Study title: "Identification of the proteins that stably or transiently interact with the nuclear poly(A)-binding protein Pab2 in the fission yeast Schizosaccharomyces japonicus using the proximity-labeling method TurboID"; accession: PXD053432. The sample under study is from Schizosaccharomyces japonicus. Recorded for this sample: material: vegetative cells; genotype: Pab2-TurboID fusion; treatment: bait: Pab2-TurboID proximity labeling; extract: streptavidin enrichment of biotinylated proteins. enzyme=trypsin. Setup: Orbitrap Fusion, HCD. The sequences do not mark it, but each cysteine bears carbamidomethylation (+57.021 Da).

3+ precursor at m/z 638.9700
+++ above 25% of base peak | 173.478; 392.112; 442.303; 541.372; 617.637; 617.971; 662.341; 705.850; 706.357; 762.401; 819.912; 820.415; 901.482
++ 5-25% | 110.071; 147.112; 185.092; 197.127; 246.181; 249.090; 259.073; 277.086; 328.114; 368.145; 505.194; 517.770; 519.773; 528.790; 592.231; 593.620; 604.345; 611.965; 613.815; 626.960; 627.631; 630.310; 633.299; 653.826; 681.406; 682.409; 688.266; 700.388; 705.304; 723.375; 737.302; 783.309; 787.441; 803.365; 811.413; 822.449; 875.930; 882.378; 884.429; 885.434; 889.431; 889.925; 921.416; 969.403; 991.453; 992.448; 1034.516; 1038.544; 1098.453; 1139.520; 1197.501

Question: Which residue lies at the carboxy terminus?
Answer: Lysine, written K.

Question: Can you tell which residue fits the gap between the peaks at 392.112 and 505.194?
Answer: The two peaks differ by 113.082; this matches leucine or isoleucine (L/I), residue mass 113.084.

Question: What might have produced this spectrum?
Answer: M[Oxidation]EDLSPSTHNMDVPVVK
Confidence: firm

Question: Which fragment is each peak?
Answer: 110.07 -> immonium H, 147.11 -> y1, 185.09 -> int(SP), 197.13 -> int(VP), 246.18 -> y2, 249.09 -> a2, 259.07 -> b2-H2O, 277.09 -> b2, 328.11 -> b3-CH4SO, 392.11 -> b3, 442.30 -> y4, 505.19 -> b4, 519.77 -> y9(2+), 541.37 -> y5, 592.23 -> b5, 613.82 -> y11(2+), 617.64 -> parent-CH4SO(3+), 617.97 -> parent-CH4SO(3+) isotope, 633.30 -> parent-NH3(3+), 653.83 -> y12-NH3(2+), 662.34 -> y12(2+), 705.85 -> y13(2+), 706.36 -> y13(2+) isotope, 737.30 -> b13(2+), 762.40 -> y14(2+), 787.44 -> y7, 819.91 -> y15(2+), 820.42 -> y15(2+) isotope, 875.93 -> y16-NH3(2+), 884.43 -> y16(2+), 901.48 -> y8, 1038.54 -> y9

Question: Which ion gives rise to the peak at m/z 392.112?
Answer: m/z 392.112 is identified as b3, representing the first 3 residues (MED), charge 1+.

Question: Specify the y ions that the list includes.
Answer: y1, y2, y4, y5, y7, y8, y9, y11, y12, y13, y14, y15 and y16.

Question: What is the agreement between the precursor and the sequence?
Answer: We calculate m/z 638.9694, so the error is +1.0 ppm.

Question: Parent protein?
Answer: Eukaryotic translation initiation factor 5A (tif51, B6K1S7), residues 70 to 86.